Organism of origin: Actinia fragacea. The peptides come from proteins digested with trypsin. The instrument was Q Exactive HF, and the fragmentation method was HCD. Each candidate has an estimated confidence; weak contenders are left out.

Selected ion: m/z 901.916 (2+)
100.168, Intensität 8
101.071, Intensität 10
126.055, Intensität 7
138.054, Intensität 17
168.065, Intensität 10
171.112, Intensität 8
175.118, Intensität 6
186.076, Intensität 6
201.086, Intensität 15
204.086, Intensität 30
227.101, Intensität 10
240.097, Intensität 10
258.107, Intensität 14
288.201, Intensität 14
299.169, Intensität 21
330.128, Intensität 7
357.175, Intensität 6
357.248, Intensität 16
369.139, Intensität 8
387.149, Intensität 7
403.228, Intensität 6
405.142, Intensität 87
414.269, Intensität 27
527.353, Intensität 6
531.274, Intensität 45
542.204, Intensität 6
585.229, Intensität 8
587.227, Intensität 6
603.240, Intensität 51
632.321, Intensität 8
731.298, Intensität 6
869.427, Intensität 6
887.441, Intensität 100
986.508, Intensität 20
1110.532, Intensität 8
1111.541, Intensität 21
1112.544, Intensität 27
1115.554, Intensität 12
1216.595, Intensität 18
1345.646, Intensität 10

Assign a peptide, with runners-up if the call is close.
AEEQETEVPSATPESAK [very high, 99%]

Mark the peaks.
Imm-Q 101.071 | b2 201.086 | b3 330.128 | internal PSAT 357.175 | internal EEQ-H2O 369.139 | internal EEQ 387.149 | y5 531.274 | b5 587.227 | y6 632.321 | y9-H2O 869.427 | y9 887.441 | y10 986.508 | y11 1115.554 | y12 1216.595 | y13 1345.646

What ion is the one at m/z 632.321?
The peak at m/z 632.321 is y6: the last 6 residues (TPESAK), charge 1+.

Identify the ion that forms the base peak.
m/z 887.441: y9, the last 9 residues (PSATPESAK), charge 1+.